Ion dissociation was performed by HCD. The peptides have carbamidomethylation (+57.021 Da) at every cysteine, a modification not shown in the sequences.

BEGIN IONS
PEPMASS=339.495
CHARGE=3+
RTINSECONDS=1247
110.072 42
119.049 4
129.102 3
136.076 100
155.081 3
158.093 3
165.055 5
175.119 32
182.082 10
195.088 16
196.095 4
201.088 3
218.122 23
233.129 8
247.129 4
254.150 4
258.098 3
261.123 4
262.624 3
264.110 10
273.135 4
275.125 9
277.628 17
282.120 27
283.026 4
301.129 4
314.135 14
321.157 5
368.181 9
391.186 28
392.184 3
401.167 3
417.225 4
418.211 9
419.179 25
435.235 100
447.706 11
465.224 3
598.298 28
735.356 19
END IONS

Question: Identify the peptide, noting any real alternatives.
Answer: SGHHYPYR
Confidence: 99%
Other contenders: none

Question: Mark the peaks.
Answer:
- 110.072: immonium H
- 136.076: immonium Y
- 158.093: y1-NH3
- 175.119: y1
- 195.088: internal-GH
- 201.088: b4-H2O++
- 218.122: y3++
- 233.129: internal-YP-CO
- 247.129: internal-HH-CO
- 261.123: internal-YP
- 264.110: b3-H2O
- 273.135: internal-HY-CO
- 275.125: internal-HH
- 282.120: b3
- 301.129: internal-HY
- 321.157: y2-NH3
- 368.181: y5++
- 391.186: a4
- 401.167: b4-H2O
- 417.225: y3-H2O
- 418.211: y3-NH3
- 419.179: b4
- 435.235: y3
- 465.224: y7++
- 598.298: y4
- 735.356: y5

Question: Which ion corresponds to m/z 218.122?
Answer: m/z 218.122 is assigned as y3++, that is, the last 3 residues (PYR), charge 2+.

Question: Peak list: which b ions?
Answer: b3 and b4.